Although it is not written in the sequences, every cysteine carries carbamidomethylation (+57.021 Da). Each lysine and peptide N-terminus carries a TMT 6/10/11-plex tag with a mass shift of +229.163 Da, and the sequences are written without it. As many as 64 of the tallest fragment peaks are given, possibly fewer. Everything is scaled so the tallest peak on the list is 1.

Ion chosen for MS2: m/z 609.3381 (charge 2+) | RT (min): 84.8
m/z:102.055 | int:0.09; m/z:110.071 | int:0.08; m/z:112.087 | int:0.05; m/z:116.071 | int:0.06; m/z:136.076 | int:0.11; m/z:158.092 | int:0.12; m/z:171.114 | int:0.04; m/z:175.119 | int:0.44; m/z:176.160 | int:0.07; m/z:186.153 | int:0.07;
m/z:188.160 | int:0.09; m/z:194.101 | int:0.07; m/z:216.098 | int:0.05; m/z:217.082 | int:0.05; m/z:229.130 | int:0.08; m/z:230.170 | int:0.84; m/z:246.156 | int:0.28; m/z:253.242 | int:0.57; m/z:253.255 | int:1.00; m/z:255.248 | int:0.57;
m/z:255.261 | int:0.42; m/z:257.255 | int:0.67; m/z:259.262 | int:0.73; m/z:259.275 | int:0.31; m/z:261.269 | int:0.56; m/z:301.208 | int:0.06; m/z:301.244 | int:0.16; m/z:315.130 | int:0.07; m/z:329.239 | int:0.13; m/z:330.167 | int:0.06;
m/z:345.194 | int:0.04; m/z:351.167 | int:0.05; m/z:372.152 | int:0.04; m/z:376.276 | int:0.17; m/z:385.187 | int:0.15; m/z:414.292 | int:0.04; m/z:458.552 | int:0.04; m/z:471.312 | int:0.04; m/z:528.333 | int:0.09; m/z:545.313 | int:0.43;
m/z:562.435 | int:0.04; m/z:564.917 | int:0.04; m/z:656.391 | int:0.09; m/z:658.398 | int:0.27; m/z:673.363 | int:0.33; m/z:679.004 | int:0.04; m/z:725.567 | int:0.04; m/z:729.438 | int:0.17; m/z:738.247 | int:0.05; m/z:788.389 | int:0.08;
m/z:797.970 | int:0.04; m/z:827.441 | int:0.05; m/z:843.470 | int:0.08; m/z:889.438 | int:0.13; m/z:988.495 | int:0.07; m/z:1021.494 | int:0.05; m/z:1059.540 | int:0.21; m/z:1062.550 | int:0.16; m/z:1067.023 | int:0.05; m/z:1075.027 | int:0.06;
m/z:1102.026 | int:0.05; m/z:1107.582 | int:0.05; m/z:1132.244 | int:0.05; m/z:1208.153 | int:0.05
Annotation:
m/z 102.06: imm E
m/z 112.09: imm R-NH3
m/z 158.09: y1-NH3
m/z 175.12: y1
m/z 229.13: y2-NH3
m/z 230.17: cleaved tag
m/z 246.16: y2
m/z 301.24: a1
m/z 315.13: int ANE
m/z 329.24: b1
m/z 330.17: int TDL
m/z 545.31: b3
m/z 658.40: b4
m/z 673.36: y6
m/z 729.44: b5
m/z 788.39: y7
m/z 843.47: b6
m/z 889.44: y8
Assignment: VTDLANEAR (confident, 99%)
Theoretical neutral mass: 1216.6615 Da | Precursor mass error: +0.2 ppm | Organism: Mytilus galloprovincialis | Precursor neutral mass: 1216.662 Da | Order not fixed by the main ion series: none

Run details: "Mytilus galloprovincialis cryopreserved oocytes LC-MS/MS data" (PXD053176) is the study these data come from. Material from Mytilus galloprovincialis was analysed. The protein sample was treated with trypsin for digestion. Instrument = LTQ Orbitrap Elite.